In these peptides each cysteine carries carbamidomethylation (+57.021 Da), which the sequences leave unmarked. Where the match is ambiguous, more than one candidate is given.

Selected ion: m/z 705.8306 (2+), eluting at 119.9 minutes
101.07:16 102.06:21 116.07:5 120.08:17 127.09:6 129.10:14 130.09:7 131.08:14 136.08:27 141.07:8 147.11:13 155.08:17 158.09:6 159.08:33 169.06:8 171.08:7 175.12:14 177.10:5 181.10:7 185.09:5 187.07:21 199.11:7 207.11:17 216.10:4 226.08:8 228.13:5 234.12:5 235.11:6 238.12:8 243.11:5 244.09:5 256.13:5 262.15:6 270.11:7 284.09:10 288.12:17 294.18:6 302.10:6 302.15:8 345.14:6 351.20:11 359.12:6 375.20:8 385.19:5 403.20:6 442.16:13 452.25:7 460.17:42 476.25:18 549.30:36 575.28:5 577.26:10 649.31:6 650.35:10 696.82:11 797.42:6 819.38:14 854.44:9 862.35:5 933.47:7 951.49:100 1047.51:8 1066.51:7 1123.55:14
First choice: TGEGDPGFTPTGFK (prob. 0.99)
Modifications: none | Formula: C63H91N15O22 | Theoretical neutral mass: 1409.6463 Da | Explained intensity: 76% | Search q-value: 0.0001
Peak identities: [(147.11, "y1"), (294.18, "y2"), (351.20, "y3"), (452.25, "y4"), (549.30, "y5"), (650.35, "y6"), (797.42, "y7"), (854.44, "y8"), (951.49, "y9"), (476.25, "y9 2+"), (1066.51, "y10"), (1123.55, "y11"), (159.08, "b2"), (288.12, "b3"), (345.14, "b4"), (460.17, "b5"), (862.35, "b9"), (129.10, "y1-H2O"), (130.09, "y1-NH3"), (933.47, "y9-H2O"), (141.07, "b2-H2O"), (270.11, "b3-H2O"), (442.16, "b5-H2O"), (131.08, "a2"), (696.82, "p-H2O 2+"), (127.09, "internal PG-CO"), (155.08, "internal PG"), (169.06, "internal GE-H2O"), (181.10, "internal TP-H2O"), (187.07, "internal GE"), (199.11, "internal TP"), (226.08, "internal GEG-H2O"), (238.12, "internal PTG-H2O"), (244.09, "internal GEG"), (256.13, "internal PTG"), (284.09, "internal EGD-H2O"), (302.10, "internal EGD"), (302.15, "internal PGF"), (359.12, "internal GEGD"), (403.20, "internal PGFT"), (102.06, "Imm-E"), (120.08, "Imm-F")]

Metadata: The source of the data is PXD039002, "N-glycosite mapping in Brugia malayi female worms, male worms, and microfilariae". The sample was sourced from Brugia malayi. Digest: trypsin. MS/MS acquired on Q Exactive.